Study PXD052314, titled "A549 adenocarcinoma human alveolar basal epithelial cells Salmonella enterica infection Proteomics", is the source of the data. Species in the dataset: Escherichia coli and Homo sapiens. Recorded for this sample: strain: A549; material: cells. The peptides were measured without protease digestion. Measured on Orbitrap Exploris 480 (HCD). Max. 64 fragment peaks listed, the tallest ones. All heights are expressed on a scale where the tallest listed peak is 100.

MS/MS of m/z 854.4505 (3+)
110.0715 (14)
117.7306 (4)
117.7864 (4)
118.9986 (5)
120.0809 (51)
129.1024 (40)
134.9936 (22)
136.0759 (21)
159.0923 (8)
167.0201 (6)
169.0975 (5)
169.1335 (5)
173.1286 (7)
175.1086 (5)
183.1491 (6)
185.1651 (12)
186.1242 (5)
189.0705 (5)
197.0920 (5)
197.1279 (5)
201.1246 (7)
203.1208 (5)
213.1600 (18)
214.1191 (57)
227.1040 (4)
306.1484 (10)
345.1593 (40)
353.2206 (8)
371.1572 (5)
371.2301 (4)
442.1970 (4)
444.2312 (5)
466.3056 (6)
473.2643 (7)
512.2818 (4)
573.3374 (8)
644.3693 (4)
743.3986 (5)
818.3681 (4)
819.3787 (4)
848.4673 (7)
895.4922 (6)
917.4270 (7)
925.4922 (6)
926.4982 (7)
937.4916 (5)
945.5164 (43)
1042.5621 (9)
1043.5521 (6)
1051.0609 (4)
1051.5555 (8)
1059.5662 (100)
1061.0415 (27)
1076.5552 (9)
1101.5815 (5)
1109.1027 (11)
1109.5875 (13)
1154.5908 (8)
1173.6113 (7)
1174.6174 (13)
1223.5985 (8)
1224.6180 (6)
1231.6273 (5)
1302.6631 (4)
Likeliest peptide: VNMVPFPRLHFFMPGFAPLTSR, 0.99
Modifications: none
Formula: C122H181N31O26S2
Mass error: +2.4 ppm
Explained intensity: 55%
Observed mass: 2560.330 Da
Residues whose order the peaks leave open: P5-F6, P7-F12, G15-F16, L19-R22
Peak identities:
110.0715: immonium H
120.0809: immonium F
169.0975: int(AP)
169.1335: int(VP-CO)
186.1242: a2
197.0920: b2-NH3
197.1279: int(VP)
214.1191: b2
345.1593: b3
444.2312: b4
473.2643: y9²⁺
573.3374: y5
644.3693: y6
743.3986: b12²⁺
848.4673: y8
937.4916: y16²⁺
945.5164: y9
1043.5521: b18²⁺
1051.0609: y18-NH3²⁺
1051.5555: y18-NH3²⁺ isotope
1059.5662: y18²⁺
1076.5552: y10
1109.1027: y19²⁺
1174.6174: y20²⁺
1231.6273: y21²⁺